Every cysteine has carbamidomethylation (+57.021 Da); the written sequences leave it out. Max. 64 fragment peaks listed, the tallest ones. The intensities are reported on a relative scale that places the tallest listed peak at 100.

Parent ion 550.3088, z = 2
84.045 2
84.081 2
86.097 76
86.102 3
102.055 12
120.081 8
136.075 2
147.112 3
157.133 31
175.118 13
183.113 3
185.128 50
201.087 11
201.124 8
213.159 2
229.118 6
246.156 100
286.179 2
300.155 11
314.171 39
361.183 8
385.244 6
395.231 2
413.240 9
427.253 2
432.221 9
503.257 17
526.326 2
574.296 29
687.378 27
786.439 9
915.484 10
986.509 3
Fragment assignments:
84.05  imm(E-18)
86.10  imm(L/I)
102.06  imm(E)
157.13  a2
175.12  y1
185.13  b2
201.09  internal AE
201.12  internal EV-28
213.16  internal VL
229.12  internal EV
246.16  y2
286.18  a3
300.16  internal AEV
314.17  b3
361.18  y3
385.24  a4
395.23  b4-18
413.24  b4
432.22  y4
503.26  y5
526.33  b5
574.30  y6
687.38  y7
786.44  y8
915.48  y9
Assignment: LAEVLAAAN(deam)AR - near certain
Modifications: deamidation on N9 | Formula: C47H82N14O16 | Calculated mass: 1098.6033 Da | Mass error: -0.3 ppm | Bond coverage: 9 of 10 | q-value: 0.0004 | Protein match: Large ribosomal subunit protein bL9 (rplI, P0A7R3) | Protein positions: 58-68 | Neutral mass: 1098.603 Da | Order taken from the database: L1-A2

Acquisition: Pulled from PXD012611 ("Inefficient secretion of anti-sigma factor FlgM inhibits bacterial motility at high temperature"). Sampled organism(s): Escherichia coli. Sample conditions: run type: fraction series; material: cells; pool: peptides of all growth temperatures (37°C and 42°C); extract: high pH reversed-phase peptide fraction. Proteins were digested with trypsin. The mass spectrometer was Q Exactive.